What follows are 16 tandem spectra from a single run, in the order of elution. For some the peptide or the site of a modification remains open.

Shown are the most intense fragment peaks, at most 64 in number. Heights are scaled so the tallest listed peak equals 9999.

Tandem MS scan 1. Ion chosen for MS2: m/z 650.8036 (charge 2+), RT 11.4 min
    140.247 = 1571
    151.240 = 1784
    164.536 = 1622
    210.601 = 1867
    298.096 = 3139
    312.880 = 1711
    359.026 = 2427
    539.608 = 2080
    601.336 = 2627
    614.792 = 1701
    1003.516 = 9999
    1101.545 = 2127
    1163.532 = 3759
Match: HC[Carbamidomethyl]STVDGQRQL (prob. 0.90)
Matched peaks:
- 298.10: b2
- 601.34: y5
- 1003.52: y9
- 1163.53: y10

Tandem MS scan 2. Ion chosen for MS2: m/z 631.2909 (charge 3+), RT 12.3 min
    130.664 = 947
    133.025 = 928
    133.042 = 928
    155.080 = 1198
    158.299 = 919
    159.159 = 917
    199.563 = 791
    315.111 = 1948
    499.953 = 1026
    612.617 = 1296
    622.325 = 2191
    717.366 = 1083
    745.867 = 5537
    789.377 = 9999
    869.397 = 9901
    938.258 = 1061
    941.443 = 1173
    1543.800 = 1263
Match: GPC[Carbamidomethyl]SGSC[Carbamidomethyl]GQGRTIRHVY (prob. 0.90)
Matched peaks:
- 133.04: C(cam) immonium
- 155.08: b2
- 315.11: b3
- 717.37: y12^2
- 745.87: y13^2
- 789.38: y14^2
- 869.40: y15^2

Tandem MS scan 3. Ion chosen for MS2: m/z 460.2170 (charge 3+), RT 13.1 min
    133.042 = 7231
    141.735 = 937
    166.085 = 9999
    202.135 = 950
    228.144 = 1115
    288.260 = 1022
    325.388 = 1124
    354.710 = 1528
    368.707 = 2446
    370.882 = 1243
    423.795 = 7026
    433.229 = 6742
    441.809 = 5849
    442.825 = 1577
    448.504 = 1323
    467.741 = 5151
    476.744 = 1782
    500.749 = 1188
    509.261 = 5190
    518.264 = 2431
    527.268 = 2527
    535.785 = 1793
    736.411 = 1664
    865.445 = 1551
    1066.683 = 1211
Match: ARK[Carbamidomethyl]PPEESTC[Carbamidomethyl]F (prob. 0.55); or ARKPPE[Carbamidomethyl]ESTC[Carbamidomethyl]F (prob. 0.10); or [Carbamidomethyl]-ARKPPEESTC[Carbamidomethyl]F (prob. 0.05); or another sequence or form (prob. 0.30)
Matched peaks under the best match:
- 133.04: C(cam) immonium
- 166.09: y1
- 228.14: b2
- 368.71: b6^2
- 433.23: b7^2
- 467.74: b8-H2O^2
- 476.74: b8^2
- 518.26: b9-H2O^2
- 527.27: b9^2
- 736.41: b6
- 865.45: b7

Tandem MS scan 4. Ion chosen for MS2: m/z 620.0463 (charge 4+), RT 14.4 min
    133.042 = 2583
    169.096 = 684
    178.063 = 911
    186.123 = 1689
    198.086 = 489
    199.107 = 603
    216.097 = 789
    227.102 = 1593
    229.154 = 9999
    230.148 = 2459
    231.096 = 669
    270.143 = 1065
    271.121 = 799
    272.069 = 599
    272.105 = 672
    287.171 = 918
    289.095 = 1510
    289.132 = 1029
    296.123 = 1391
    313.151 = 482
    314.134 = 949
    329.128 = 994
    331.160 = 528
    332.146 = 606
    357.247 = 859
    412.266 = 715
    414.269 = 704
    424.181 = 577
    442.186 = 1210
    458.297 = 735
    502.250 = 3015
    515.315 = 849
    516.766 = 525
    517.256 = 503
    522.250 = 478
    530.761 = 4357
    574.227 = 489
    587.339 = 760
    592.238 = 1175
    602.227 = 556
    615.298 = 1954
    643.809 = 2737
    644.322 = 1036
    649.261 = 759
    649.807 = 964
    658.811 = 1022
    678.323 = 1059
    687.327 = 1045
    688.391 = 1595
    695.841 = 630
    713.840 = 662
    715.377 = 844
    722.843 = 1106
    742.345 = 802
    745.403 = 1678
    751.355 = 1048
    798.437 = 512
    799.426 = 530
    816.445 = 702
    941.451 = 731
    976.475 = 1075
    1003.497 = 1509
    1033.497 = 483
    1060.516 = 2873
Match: no reliable match

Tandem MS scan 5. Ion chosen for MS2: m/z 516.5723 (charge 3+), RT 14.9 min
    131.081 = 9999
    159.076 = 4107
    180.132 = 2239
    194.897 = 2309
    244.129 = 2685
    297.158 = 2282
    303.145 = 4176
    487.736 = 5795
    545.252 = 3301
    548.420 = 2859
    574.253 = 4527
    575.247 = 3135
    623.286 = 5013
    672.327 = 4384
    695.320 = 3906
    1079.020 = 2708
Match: SADK[Carbamidomethyl]DDREISAHF (prob. 0.30); or SAD[Carbamidomethyl]KDDREISAHF (prob. 0.10); or another sequence or form (prob. 0.60)
Matched peaks under the best match:
- 131.08: a2
- 159.08: b2
- 303.15: y2
- 487.74: y8^2
- 545.25: y9^2
- 574.25: b5
- 623.29: b11^2
- 695.32: y11^2

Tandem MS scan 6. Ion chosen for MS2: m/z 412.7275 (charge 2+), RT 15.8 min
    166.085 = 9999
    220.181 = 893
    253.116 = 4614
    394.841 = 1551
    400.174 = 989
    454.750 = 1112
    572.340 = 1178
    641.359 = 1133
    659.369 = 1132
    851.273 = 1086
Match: KKLDSSF (prob. 0.55); or another sequence or form (prob. 0.45)
Matched peaks:
- 166.09: y1
- 253.12: y2
- 572.34: b5
- 641.36: b6-H2O
- 659.37: b6

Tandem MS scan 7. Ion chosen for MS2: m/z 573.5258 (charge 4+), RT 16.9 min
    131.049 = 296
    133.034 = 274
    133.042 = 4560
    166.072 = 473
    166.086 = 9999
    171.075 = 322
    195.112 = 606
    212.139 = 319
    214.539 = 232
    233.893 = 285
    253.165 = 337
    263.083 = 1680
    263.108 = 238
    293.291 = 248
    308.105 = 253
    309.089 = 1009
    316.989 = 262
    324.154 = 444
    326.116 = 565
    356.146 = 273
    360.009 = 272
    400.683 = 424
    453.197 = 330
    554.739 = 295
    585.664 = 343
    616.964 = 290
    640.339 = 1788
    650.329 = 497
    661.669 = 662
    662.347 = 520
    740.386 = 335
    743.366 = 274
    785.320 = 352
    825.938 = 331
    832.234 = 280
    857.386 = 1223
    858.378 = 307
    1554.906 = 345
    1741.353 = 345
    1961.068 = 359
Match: IRSGPEC[Carbamidomethyl]GLARKPPEESTC[Carbamidomethyl]F (prob. 0.90)
Matched peaks:
- 133.04: C(cam) immonium
- 166.09: y1
- 195.11: internal PP
- 253.17: b2-NH3
- 308.11: y2-H2O
- 324.15: internal PPE
- 326.12: y2
- 356.15: internal PEE
- 400.68: b7^2
- 453.20: internal PPEE
- 640.34: b6
- 857.39: b8

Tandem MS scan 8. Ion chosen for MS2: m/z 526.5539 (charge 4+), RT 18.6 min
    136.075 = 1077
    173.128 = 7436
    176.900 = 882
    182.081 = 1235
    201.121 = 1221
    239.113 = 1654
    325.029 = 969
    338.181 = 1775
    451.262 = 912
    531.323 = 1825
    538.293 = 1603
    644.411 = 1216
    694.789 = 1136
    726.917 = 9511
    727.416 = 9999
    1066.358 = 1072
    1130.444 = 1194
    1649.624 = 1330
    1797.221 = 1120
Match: SLVTHIPAGARDIQIVERK (prob. 0.90)
Matched peaks:
- 173.13: a2
- 201.12: b2
- 239.11: internal TH
- 338.18: internal VTH
- 451.26: internal LVTH
- 531.32: y4
- 538.29: b5
- 644.41: y5
- 726.92: y13^2
- 727.42: y13^2 M+1

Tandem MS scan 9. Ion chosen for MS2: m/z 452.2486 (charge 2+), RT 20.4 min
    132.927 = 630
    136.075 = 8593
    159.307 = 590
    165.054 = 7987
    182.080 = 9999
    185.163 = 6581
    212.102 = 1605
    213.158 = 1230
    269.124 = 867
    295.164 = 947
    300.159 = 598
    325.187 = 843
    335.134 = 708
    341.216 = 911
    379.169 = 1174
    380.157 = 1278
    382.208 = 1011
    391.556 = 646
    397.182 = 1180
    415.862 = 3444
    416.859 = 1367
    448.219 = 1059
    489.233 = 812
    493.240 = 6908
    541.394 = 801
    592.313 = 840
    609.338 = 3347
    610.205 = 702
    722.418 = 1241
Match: none found

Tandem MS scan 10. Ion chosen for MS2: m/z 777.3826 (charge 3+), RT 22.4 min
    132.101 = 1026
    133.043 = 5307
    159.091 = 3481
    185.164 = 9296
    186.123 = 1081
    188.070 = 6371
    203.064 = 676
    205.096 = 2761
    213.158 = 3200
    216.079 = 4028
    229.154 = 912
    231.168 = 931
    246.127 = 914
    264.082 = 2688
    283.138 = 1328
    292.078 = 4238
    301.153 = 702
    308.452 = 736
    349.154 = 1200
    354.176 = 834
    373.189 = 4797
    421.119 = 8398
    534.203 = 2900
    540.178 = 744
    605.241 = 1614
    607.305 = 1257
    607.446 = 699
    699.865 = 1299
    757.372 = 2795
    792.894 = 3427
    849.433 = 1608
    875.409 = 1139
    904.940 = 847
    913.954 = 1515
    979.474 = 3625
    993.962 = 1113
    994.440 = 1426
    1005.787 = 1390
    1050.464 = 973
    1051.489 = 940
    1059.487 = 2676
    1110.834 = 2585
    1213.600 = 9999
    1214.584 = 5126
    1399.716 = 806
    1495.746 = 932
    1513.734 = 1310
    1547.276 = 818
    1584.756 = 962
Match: VLC[Carbamidomethyl]MELAN[Deamidated]GKPQIRSGPEC[Carbamidomethyl]GL (prob. 0.90)
Matched peaks:
- 132.10: y1
- 133.04: C(cam) immonium
- 185.16: a2
- 186.12: internal GK
- 213.16: b2
- 264.08: internal C[Carbamidomethyl]M-CO
- 292.08: internal C[Carbamidomethyl]M
- 349.15: y3
- 373.19: b3
- 421.12: internal C[Carbamidomethyl]ME
- 534.20: internal LC[Carbamidomethyl]ME
- 607.31: y11^2
- 699.87: y13^2
- 757.37: y14^2
- 792.89: y15^2
- 849.43: y16^2
- 875.41: y8
- 904.94: y17-H2O^2
- 913.95: y17^2
- 979.47: y18^2
- 1059.49: y19^2
- 1213.60: y11
- 1214.58: b11
- 1495.75: y14-H2O
- 1513.73: y14
- 1584.76: y15

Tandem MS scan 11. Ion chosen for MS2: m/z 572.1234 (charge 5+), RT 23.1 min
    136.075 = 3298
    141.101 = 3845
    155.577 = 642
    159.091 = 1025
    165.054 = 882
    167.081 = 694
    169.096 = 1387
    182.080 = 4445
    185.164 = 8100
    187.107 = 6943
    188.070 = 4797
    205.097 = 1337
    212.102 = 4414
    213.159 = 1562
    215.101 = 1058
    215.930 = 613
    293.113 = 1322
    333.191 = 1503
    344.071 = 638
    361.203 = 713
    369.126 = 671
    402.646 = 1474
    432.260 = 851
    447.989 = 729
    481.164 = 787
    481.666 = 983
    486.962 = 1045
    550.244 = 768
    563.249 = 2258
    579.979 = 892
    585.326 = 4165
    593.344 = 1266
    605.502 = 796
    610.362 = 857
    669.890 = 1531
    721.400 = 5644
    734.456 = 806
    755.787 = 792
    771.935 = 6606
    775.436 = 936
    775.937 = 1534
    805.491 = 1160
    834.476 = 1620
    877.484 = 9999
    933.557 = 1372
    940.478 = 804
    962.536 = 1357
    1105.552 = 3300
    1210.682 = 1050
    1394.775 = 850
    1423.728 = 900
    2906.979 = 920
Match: VILAHVTAQPAPNPEDLKRATSIVKW via the M+2 peak (prob. 0.90)
Matched peaks:
- 159.09: W immonium
- 185.16: a2
- 205.10: y1
- 213.16: b2
- 333.19: y2
- 432.26: y3
- 585.33: y15^3
- 734.46: b7
- 771.94: y13^2
- 805.49: b8
- 877.48: y15^2
- 933.56: b9

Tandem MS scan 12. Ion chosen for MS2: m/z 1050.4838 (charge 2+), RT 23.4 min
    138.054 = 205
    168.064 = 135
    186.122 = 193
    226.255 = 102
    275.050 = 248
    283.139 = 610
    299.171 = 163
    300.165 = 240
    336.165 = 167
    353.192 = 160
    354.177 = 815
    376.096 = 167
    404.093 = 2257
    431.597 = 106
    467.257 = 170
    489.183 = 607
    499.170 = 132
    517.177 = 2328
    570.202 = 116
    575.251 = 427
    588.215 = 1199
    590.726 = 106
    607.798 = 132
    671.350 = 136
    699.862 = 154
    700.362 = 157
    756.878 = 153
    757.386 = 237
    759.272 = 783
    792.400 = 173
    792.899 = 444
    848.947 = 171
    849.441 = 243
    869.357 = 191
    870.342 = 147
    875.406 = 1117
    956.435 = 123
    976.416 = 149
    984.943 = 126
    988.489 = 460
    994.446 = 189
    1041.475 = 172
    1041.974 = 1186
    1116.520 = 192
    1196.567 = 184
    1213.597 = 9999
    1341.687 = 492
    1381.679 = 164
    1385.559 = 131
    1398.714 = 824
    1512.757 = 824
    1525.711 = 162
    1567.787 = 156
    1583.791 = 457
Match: C[Pyro-carbamidomethyl]MELANGKPQIRSGPEC[Carbamidomethyl]GL (prob. 0.75); or another sequence or form (prob. 0.25)
Matched peaks:
- 186.12: internal GK
- 275.05: b2
- 299.17: internal LAN
- 300.17: internal NGK
- 376.10: a3
- 404.09: b3
- 489.18: a4
- 499.17: b4-H2O
- 517.18: b4
- 570.20: b5-H2O
- 575.25: y5
- 588.22: b5
- 671.35: y12^2
- 699.86: y13^2
- 700.36: y13^2 M+1
- 756.88: y14^2
- 757.39: y14^2 M+1
- 759.27: b7
- 792.40: y15^2
- 848.95: y16^2
- 849.44: y16^2 M+1
- 869.36: b8-H2O
- 870.34: b8-NH3
- 875.41: y8
- 956.44: b17^2
- 976.42: b18-NH3^2
- 984.94: b18^2
- 988.49: y9
- 1041.48: prec-H2O^2
- 1041.97: prec-NH3^2
- 1196.57: y11-NH3
- 1213.60: y11
- 1341.69: y12
- 1381.68: b12
- 1398.71: y13
- 1512.76: y14
- 1525.71: b14
- 1583.79: y15

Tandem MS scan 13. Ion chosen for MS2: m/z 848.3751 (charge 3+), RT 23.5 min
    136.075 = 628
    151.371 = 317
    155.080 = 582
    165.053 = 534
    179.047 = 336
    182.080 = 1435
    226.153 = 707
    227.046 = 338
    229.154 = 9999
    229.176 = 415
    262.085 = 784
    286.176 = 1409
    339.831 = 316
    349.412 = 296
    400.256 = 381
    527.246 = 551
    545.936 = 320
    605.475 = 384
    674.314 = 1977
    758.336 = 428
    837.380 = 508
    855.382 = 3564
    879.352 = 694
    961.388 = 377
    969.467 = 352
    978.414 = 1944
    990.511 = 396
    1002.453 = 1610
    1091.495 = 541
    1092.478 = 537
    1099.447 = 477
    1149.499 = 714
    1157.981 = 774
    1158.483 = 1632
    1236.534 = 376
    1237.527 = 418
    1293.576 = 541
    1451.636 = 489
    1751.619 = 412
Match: TC[Carbamidomethyl]SN[Deamidated]C[Carbamidomethyl]KQVIGTGSFFPKGEDFY (prob. 0.60); or TC[Carbamidomethyl]SNC[Carbamidomethyl]KQ[Deamidated]VIGTGSFFPKGEDFY (prob. 0.20); or TC[Carbamidomethyl]SNC[Carbamidomethyl]KQVIGTGSFFPKGEDFY via the M+1 peak (prob. 0.05)
Matched peaks under the best match:
- 136.08: Y immonium
- 182.08: y1
- 262.09: b2
- 527.25: internal PKGED
- 674.31: internal PKGEDF
- 758.34: y6
- 837.38: y7-H2O
- 855.38: y7
- 961.39: b8-H2O
- 1002.45: y8
- 1092.48: b9
- 1149.50: b10
- 1293.58: y11
- 1451.64: y13

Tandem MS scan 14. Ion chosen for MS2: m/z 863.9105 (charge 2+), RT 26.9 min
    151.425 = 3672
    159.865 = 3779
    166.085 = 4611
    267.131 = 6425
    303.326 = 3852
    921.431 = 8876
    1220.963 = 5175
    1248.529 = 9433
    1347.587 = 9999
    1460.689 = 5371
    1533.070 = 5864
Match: GGFDSTKDLPDDVITF (prob. 0.90)
Matched peaks:
- 166.09: y1
- 267.13: y2
- 921.43: b9
- 1248.53: b12
- 1347.59: b13
- 1460.69: b14

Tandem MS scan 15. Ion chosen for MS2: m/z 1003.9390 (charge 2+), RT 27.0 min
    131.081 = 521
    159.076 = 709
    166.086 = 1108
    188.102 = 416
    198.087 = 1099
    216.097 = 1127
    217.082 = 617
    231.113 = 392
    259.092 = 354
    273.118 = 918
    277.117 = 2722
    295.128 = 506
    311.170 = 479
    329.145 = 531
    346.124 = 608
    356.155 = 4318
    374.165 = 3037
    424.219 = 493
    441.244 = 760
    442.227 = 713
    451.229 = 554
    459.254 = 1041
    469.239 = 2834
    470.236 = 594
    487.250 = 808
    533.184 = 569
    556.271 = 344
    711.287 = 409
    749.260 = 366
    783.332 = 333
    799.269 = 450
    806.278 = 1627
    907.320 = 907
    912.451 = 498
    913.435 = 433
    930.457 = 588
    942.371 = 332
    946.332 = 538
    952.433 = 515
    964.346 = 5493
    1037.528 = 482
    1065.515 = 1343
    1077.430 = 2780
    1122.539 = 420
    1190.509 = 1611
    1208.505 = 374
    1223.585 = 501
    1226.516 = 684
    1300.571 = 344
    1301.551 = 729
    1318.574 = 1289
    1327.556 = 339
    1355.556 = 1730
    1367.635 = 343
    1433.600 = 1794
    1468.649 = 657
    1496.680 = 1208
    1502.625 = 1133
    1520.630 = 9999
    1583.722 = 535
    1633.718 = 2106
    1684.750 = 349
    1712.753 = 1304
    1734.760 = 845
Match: SANTISDQLLGTGSESEEF with a sodium ion in place of a proton (+21.982 Da) (unlocalised) (prob. 0.90)
Matched peaks:
- 131.08: a2
- 159.08: b2
- 166.09: y1
- 188.10: internal NT-CO
- 198.09: internal NT-H2O
- 216.10: internal NT
- 217.08: internal SE
- 259.09: internal EE
- 273.12: b3
- 277.12: y2-H2O
- 295.13: y2
- 346.12: internal SEE
- 356.16: b4-H2O
- 374.17: b4
- 459.25: a5
- 469.24: b5-H2O
- 487.25: b5
- 556.27: b6-H2O
- 749.26: y6
- 806.28: y7
- 907.32: y8
- 930.46: b9
- 946.33: y9-H2O
- 964.35: y9
- 1077.43: y10
- 1190.51: y11
- 1300.57: y12-H2O
- 1301.55: y12-NH3
- 1318.57: y12
- 1433.60: y13
- 1496.68: b15
- 1502.63: y14-H2O
- 1520.63: y14
- 1583.72: b16
- 1633.72: y15
- 1684.75: a17
- 1712.75: b17
- 1734.76: y16

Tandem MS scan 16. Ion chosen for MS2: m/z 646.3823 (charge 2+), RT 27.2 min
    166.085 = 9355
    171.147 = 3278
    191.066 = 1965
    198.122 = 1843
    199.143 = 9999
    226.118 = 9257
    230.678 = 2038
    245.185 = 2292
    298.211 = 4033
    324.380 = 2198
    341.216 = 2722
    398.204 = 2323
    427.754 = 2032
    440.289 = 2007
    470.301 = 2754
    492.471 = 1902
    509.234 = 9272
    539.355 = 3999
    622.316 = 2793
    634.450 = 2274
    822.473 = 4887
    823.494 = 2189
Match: VVVLQPDAPQIL (prob. 0.90)
Matched peaks:
- 171.15: a2
- 199.14: b2
- 245.19: y2
- 298.21: b3
- 341.22: internal VLQ
- 440.29: internal VVLQ
- 470.30: y4
- 509.23: internal PDAPQ
- 539.36: b5
- 622.32: internal PDAPQI
- 822.47: b8

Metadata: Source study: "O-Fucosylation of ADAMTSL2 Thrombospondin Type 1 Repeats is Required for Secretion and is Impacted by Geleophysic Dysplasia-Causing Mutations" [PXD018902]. Material from Mus musculus was analysed. Recorded for this sample: strain: HEK293T (expression host); material: purified recombinant ADAMTSL2-Myc-6xHis protein. Proteins were digested with chymotrypsin. Setup: Q Exactive, HCD.